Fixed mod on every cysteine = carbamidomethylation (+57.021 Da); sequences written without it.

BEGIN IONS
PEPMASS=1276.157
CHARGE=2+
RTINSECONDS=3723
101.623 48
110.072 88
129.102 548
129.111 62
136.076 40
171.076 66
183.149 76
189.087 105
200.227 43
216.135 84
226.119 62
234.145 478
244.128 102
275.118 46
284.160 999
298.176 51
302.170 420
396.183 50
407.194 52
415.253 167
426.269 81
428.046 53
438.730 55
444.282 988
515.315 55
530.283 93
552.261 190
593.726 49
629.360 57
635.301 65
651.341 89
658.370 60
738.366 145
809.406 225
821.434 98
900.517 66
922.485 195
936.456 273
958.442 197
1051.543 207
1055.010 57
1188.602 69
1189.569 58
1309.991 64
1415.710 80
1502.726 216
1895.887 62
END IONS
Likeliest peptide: none found
Measured neutral mass: 2550.299 Da

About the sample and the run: The digestion used trypsin. The fragmentation method was HCD, and the measurements were made on Q Exactive.